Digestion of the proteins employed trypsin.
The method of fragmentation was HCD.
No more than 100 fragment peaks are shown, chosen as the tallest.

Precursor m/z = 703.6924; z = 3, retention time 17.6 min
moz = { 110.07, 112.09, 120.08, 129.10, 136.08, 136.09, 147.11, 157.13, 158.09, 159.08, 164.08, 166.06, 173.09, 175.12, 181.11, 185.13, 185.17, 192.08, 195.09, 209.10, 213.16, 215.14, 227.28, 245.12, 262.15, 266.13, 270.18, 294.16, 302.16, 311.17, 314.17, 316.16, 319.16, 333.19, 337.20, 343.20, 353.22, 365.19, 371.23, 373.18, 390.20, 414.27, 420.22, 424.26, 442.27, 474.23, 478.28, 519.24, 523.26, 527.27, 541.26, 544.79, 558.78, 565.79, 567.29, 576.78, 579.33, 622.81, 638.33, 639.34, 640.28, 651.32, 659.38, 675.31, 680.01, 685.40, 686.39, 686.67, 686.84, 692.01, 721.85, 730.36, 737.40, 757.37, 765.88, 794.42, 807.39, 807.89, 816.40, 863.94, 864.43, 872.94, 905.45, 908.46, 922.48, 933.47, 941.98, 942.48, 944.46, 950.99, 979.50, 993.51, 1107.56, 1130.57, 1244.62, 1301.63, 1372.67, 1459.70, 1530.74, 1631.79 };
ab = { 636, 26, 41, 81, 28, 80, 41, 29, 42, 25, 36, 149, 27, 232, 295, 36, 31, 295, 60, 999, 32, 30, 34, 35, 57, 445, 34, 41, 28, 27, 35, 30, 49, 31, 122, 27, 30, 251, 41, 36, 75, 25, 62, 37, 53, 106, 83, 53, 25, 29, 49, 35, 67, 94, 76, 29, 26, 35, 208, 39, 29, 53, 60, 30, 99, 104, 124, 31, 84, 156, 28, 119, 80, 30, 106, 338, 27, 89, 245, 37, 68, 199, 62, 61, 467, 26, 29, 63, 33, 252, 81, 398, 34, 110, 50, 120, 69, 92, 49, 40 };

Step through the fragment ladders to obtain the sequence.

Neutral mass 2108.055 Da (precursor m/z 703.6924, 3+).

The y series goes from the C-terminus, and its starting value is water plus a proton (19.018):
y1 175.12: +156.10 = R
y3 333.19: +158.07 = a gap (could be A + S, or G + T, in either order)
y4 420.22: +87.03 = S
y5 567.29: +147.07 = F
y6 638.33: +71.04 = A
y? 794.42: +156.09 = a gap (could be R, or G + V, in either order)
y? 922.48: +128.06 = Q
y? 993.51: +71.03 = A
y? 1130.57: +137.06 = H
y? 1244.62: +114.05 = N
y? 1301.63: +57.01 = G
y? 1459.70: +158.07 = a gap (could be A + S, or G + T, in either order)
y? 1530.74: +71.04 = A
y? 1631.79: +101.05 = T
From the last y ion to the intact peptide (MH+): 477.27 = a stretch of undetermined residues

Reading the b ions from the N-terminus, with a proton (1.007) as the start:
b2 209.10: +208.09 = a gap (could be A + H, in either order)
b3 266.13: +57.03 = G
b4 365.19: +99.06 = V
b5 478.28: +113.09 = L/I
b6 579.33: +101.05 = T
b8 737.40: +158.07 = a gap (could be A + S, or G + T, in either order)
b? 979.50: +242.10 = a gap (could be N + Q, in either order)
b? 1372.67: +393.17 = a stretch of undetermined residues

From b 737.40, y 1459.70 and the neutral mass: 87.03 = S
From b 737.40, y 1301.63 and the neutral mass: 71.04 = A
From b 1372.67, y 794.42 and the neutral mass: 57.02 = G
From b 1372.67, y 638.33 and the neutral mass: 99.07 = V

Reading, N- to C-terminus: [gap 208.09]GVLTASAGNHAQGVAFS[gap 158.07]R (unresolved stretches are given as masses). L = Leu or Ile.

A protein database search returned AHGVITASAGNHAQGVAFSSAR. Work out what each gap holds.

The gap of 208.09 is AH, calculated 208.096.
The gap of 158.07 is SA, calculated 158.069.
Total: 2108.051 Da calculated, 2108.055 Da from the precursor.

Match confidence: 99%
Labelled peaks: 110.07: imm(H), 112.09: imm(R-NH3), 120.08: imm(F), 158.09: y1-NH3, 159.08: internal-AS, 173.09: internal-TA, 175.12: y1, 181.11: a2, 185.17: internal-VI-CO, 195.09: internal-HG, 209.10: b2, 213.16: internal-VI, 215.14: internal-IT, 266.13: b3, 270.18: internal-GVI, 294.16: internal-HGV, 316.16: y3-NH3, 333.19: y3, 337.20: a4, 365.19: b4, 371.23: internal-GVIT, 420.22: y4, 478.28: b5, 558.78: b12++, 565.79: y11++, 567.29: y5, 579.33: b6, 622.81: y12++, 638.33: y6, 651.32: y13++, 680.01: y21+++, 686.84: b15++, 721.85: y15-NH3++, 730.36: y15++, 737.40: b8, 757.37: y16-NH3++, 765.88: y16++, 794.42: y8, 807.39: y17-H2O++, 807.89: y17-NH3++, 816.40: y17++, 863.94: y18-H2O++, 864.43: y18-NH3++, 872.94: y18++, 905.45: y9-NH3, 922.48: y9, 941.98: y20-H2O++, 942.48: y20-NH3++, 950.99: y20++, 979.50: b11, 993.51: y10, 1130.57: y11, 1244.62: y12, 1301.63: y13, 1372.67: b15, 1459.70: y15, 1530.74: y16, 1631.79: y17